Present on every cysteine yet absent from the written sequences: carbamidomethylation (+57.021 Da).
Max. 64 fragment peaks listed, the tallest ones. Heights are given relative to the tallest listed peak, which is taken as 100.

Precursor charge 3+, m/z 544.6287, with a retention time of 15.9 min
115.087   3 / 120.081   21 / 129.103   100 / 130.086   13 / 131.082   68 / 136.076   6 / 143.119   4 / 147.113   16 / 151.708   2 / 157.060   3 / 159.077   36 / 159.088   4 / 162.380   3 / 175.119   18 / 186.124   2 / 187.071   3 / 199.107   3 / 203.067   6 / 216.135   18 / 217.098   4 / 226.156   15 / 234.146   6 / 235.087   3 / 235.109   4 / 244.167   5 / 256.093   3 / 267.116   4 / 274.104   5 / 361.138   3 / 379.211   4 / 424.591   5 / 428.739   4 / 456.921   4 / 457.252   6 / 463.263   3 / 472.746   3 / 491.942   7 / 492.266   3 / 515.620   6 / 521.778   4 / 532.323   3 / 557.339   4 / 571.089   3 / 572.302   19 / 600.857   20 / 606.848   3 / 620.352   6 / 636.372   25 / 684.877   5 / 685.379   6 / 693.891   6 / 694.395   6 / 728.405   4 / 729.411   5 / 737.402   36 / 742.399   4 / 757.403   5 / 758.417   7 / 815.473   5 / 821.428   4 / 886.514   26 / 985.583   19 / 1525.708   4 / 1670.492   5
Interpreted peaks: y1 +K 147.11, y2 +S 234.15, y8 815.47, y9 +A 886.51, y10 +V 985.58, y11++ +K 557.34, y12++ +S 600.86, y13++ +A 636.37, y14++ +D 693.89, y15++ +S 737.40, y15+++ 491.94, y16+++ +A 515.62, b2 +SA 159.08, b4 +SD 361.14, y1-H2O 129.10, y1-NH3 130.09, y2-H2O 216.14, y14-H2O++ 684.88, y14-NH3++ 685.38, y15-H2O++ 728.41, a2 131.08, int DA 187.07, int SD 203.07, int ASD-H2O 256.09, int ASD 274.10, y14++ isotope 694.40
Proposed sequence: SASDASKVATRGPGLSK
Posterior probability: 99%
Mods: none
From protein: Filamin-B isoform X1 (flnba, A0ABM3DS75)
Species: Salmo salar
Observed mass: 1630.864 Da
Residues the ladder does not order: T10-L15

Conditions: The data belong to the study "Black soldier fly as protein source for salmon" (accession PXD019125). Sample: Salmo salar. Skin mucus soluble protein (20 µg in PBS, pH 8 with ammonium bicarbonate) digested with trypsin overnight; nanoLC (Ultimate 3000) coupled to Q Exactive LC-MS/MS; MaxQuant label-free (MaxLFQ) quantification against salmon proteome. Sample details: material: skin mucus; time: 7 weeks of feeding. The proteins underwent trypsin digestion. Setup: Q Exactive, HCD.